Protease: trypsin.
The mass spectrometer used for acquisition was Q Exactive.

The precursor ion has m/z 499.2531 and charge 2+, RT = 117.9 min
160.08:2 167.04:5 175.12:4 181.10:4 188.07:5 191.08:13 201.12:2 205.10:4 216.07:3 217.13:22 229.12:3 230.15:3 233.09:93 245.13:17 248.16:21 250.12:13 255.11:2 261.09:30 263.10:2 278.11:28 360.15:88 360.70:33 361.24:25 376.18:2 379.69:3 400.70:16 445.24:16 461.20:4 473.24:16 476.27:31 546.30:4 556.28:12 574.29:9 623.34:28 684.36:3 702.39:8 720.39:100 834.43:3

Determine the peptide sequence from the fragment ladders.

A neutral mass of 996.492 Da follows from the precursor at m/z 499.2531 with charge 2+.

y series, C-terminal end first, starting from the mass of water plus a proton (19.018):
y2 248.16: +229.14 = a gap that may be K + T (this step gives no order)
y3 361.24: +113.08 = L/I
y4 476.27: +115.03 = D
y5 623.34: +147.07 = F
y6 720.39: +97.05 = P
y7 834.43: +114.04 = N
Delta mass, final y ion to intact peptide (MH+): 163.07 = Y

Result: YNPFDL[gap 229.14], incomplete where a mass is shown. Mass does not tell L from I, so L stands for either.

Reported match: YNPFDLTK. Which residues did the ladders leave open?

TK weighs 229.143, for the gap of 229.14.
Its calculated mass is 996.492 Da, and the precursor gives 996.492.

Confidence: 0.99
Matched peaks: y6 (720.39), int(PFD) (360.15), y6 2+ (360.70), y4 (476.27), b2-NH3 (261.09), b2 (278.11), y5 (623.34), y3 (361.24), int(PF-CO) (217.13), y2 (248.16), int(PF) (245.13), int(PFDL) (473.24), a2 (250.12), int(PFDLT) (574.29), y6-H2O (702.39), y7 (834.43), y2-H2O (230.15), int(DL) (229.12), int(FD) (263.10), int(FDL) (376.18), int(DL-CO) (201.12)